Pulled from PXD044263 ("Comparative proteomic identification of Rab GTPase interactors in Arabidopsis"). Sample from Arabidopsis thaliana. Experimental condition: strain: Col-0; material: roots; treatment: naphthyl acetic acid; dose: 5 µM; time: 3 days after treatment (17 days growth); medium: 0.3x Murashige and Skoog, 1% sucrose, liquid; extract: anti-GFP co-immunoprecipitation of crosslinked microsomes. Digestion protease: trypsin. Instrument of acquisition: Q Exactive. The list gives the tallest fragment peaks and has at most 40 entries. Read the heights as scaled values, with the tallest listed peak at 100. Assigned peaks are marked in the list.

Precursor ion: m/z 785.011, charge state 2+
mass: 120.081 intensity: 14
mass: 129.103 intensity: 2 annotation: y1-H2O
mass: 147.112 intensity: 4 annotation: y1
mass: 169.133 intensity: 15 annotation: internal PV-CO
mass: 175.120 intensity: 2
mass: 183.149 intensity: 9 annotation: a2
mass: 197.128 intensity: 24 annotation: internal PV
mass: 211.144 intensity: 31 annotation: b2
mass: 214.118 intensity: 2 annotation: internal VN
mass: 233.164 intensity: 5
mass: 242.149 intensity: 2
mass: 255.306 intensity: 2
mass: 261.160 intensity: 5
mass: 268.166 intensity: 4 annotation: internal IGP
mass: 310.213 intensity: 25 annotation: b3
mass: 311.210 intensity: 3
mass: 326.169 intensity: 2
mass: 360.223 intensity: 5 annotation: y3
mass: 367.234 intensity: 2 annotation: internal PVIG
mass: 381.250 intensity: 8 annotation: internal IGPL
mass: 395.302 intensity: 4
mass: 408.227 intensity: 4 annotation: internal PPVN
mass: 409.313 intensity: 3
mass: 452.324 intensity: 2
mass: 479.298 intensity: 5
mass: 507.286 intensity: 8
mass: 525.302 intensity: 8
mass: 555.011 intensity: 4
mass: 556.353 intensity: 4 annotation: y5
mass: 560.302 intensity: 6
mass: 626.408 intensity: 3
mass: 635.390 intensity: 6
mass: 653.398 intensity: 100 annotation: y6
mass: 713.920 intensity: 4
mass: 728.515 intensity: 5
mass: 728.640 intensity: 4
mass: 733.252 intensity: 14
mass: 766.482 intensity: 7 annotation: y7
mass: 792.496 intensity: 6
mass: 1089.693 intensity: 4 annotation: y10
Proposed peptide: IPVIGPLLIPPVNVK (very high, 99%)
Modifications: none; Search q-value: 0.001; Measured neutral mass: 1568.007 Da